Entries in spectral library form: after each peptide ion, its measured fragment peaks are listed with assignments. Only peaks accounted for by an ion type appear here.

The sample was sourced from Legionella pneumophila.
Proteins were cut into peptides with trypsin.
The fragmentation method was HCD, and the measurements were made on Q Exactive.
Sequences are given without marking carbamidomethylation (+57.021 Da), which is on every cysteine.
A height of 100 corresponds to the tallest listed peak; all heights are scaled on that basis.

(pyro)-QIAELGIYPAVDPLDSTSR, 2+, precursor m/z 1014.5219
pic 102.055 intensité 4.1 = imm. E
pic 136.076 intensité 3.7 = imm. Y
pic 143.118 intensité 1.3 = int. LG-CO
pic 169.097 intensité 2.4 = int. PA
pic 171.113 intensité 1.3 = int. LG
pic 175.119 intensité 1.8 = y1
pic 197.128 intensité 1.6 = a2
pic 201.087 intensité 29.6 = int. AE
pic 225.123 intensité 3.3 = b2
pic 243.134 intensité 1.2 = int. EL
pic 262.151 intensité 1.6 = y2
pic 268.166 intensité 9.6 = a3
pic 284.197 intensité 3.6 = int. LGI
pic 296.160 intensité 20.8 = b3
pic 300.155 intensité 8.3 = int. ELG
pic 314.171 intensité 9.3 = int. IAE
pic 332.160 intensité 1.4 = int. YPA
pic 363.198 intensité 2.2 = y3
pic 371.192 intensité 12.5 = int. AELG
pic 383.192 intensité 3.6 = int. PAVD
pic 397.208 intensité 4.9 = a4
pic 413.240 intensité 1.3 = int. ELGI
pic 425.203 intensité 54.9 = b4
pic 431.229 intensité 1.3 = int. GIYP
pic 450.231 intensité 20.8 = y4
pic 510.292 intensité 5.5 = a5
pic 520.277 intensité 18.5 = b5-H2O
pic 538.287 intensité 33.7 = b5
pic 565.258 intensité 2.5 = y5
pic 567.314 intensité 3.0 = a6
pic 577.298 intensité 7.8 = b6-H2O
pic 579.294 intensité 5.7 = y11++
pic 595.309 intensité 100.0 = b6
pic 660.826 intensité 6.2 = y12++
pic 680.398 intensité 5.9 = a7
pic 708.393 intensité 16.4 = b7
pic 757.384 intensité 1.5 = y7-H2O
pic 775.395 intensité 75.2 = y7
pic 890.422 intensité 18.3 = y8
pic 989.490 intensité 4.7 = y9
pic 1060.527 intensité 5.8 = y10
pic 1139.569 intensité 1.8 = y11-H2O
pic 1157.580 intensité 90.8 = y11
pic 1302.633 intensité 3.0 = y12-H2O
pic 1320.644 intensité 43.2 = y12
pic 1433.728 intensité 3.5 = y13
pic 1490.749 intensité 9.4 = y14
Match probability: 99%